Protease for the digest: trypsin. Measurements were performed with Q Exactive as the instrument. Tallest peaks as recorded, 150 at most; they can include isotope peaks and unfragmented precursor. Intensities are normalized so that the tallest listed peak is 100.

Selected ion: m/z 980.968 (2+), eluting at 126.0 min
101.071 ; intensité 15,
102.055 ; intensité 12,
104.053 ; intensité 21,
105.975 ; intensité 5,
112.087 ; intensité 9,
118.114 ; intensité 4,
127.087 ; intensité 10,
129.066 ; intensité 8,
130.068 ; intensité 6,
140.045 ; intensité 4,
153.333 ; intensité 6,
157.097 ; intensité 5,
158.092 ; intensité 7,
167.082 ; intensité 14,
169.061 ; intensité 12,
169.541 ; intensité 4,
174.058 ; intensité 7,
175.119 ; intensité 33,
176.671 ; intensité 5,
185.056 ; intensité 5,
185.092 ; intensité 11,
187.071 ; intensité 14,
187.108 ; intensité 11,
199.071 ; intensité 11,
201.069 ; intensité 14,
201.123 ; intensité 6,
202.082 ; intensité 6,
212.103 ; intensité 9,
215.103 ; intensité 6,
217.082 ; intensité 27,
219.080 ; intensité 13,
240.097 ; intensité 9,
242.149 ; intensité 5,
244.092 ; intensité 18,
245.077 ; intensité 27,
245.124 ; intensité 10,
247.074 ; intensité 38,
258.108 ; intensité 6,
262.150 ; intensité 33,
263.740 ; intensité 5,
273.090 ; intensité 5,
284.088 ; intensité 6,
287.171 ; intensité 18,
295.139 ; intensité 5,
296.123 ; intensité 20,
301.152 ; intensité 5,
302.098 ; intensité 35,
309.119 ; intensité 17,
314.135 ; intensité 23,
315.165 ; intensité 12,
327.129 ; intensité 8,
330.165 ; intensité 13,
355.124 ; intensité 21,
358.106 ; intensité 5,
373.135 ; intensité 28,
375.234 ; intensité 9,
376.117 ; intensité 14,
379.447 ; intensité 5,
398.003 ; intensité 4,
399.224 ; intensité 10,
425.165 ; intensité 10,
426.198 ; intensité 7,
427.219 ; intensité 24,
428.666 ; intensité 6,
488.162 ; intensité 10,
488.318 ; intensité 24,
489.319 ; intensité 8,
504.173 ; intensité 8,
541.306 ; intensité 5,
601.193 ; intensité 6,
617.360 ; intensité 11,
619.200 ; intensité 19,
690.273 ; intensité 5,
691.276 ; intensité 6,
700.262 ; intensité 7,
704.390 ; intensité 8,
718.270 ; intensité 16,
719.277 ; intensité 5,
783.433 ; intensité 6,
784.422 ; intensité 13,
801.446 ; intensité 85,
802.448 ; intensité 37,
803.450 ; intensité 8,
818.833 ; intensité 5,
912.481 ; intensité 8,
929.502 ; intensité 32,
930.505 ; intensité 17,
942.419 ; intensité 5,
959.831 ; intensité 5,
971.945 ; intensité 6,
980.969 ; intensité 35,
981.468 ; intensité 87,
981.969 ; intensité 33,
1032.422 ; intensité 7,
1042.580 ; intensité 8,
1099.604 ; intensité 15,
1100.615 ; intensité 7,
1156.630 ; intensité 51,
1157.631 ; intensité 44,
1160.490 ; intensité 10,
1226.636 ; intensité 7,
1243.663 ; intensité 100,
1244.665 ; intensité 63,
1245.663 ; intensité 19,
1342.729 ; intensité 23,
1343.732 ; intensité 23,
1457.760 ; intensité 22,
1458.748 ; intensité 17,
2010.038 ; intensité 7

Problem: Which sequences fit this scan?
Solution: MDEGADVSGGIQPSELISR [0.99]

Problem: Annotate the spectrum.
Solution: 175.119 y1 | 262.150 y2 | 375.234 y3 | 488.318 y4 | 617.360 y5 | 704.390 y6 | 801.446 y7 | 929.502 y8 | 1042.580 y9 | 1099.604 y10 | 1156.630 y11 | 1243.663 y12 | 1342.729 y13 | 1457.760 y14 | 247.074 b2 | 376.117 b3 | 504.173 b5 | 619.200 b6 | 718.270 b7 | 1032.422 b11 | 1160.490 b12 | 158.092 y1-NH3 | 245.124 y2-NH3 | 783.433 y7-H2O | 784.422 y7-NH3 | 912.481 y8-NH3 | 541.306 y10-H2O^2+ | 1226.636 y12-NH3 | 358.106 b3-H2O | 601.193 b6-H2O | 700.262 b7-H2O | 219.080 a2 | 690.273 a7 | 980.969 precursor^2+ | 129.066 GA internal | 157.097 PS-CO internal | 167.082 PS-H2O internal | 169.061 EG-H2O internal | 185.092 PS internal | 187.071 EG internal | 187.108 VS internal | 199.071 SE-H2O internal | 201.123 IS internal | 202.082 SGG internal | 215.103 DV internal | 217.082 SE internal | 240.097 EGA-H2O internal | 242.149 IQ internal | 244.092 GAD internal | 245.077 DE internal | 258.108 EGA internal | 284.088 DEG-H2O internal | 296.123 PSE-H2O internal | 301.152 VSGG internal | 302.098 DEG internal | 314.135 PSE internal | 315.165 SGGI internal | 330.165 SEL internal | 373.135 DEGA internal | 427.219 PSEL internal | 101.071 imm Q | 102.055 imm E | 104.053 imm M | 112.087 imm R-NH3 | 489.319 y4 isotope | 719.277 b7 isotope | 802.448 y7 isotope | 803.450 y7 2nd isotope | 930.505 y8 isotope | 1100.615 y10 isotope | 1157.631 y11 isotope | 1244.665 y12 isotope | 1245.663 y12 2nd isotope | 1343.732 y13 isotope